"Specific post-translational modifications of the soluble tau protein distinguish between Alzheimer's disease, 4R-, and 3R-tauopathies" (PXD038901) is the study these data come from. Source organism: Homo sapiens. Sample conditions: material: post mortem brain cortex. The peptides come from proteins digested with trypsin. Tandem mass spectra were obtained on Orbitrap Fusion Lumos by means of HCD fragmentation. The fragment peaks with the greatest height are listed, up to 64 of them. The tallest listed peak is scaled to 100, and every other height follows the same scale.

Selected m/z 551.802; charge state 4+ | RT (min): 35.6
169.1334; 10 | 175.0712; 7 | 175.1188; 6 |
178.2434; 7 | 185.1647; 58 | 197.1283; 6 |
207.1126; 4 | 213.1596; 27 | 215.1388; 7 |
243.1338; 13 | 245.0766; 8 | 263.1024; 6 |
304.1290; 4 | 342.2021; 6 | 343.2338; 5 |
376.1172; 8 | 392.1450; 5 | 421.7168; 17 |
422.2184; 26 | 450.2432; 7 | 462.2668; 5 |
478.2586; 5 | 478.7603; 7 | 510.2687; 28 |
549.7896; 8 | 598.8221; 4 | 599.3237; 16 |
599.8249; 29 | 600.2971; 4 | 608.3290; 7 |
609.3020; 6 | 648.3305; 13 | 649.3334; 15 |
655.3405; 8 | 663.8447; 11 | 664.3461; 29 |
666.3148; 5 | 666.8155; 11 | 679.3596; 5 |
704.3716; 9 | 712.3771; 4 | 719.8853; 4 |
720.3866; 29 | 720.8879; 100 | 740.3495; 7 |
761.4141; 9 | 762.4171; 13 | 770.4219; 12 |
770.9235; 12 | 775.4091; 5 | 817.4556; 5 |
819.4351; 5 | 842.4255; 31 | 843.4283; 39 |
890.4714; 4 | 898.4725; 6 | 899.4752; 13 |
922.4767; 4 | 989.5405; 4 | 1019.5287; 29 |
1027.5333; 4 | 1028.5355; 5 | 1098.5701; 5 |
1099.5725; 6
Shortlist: {"VAFRETITAPVPFDFTHKK": "90%"}
Mods: none; Elemental formula: C104H158N26O27; Theoretical neutral mass: 2203.1790 Da; Matched intensity: 13%; Bond coverage: 6 of 18; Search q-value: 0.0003; Source protein: Elongation factor G, mitochondrial (GFM1, Q96RP9); Protein positions: 523-541; Species: Homo sapiens; Precursor neutral mass: 2203.179 Da; Order taken from the database: V1-T6, T8-A9, P10-V11, D14-K19
Peak identities:
y(6) 775.4091
y(7) 922.4767
y(8) 1019.5287
y(8)²⁺ 510.2687
y(10)²⁺ 608.3290
b(6) 704.3716
b(7) 817.4556
b(9) 989.5405
y(10)-H2O²⁺ 599.3237
Likely interfering peptide: LVLEVAQHLGESTVR, charge 3, m/z 550.98; its peaks: y(1) 175.1188, b(2) 213.1596, y(4) 462.2668, y(6) 648.3305, y(7) 761.4141, y(8) 898.4725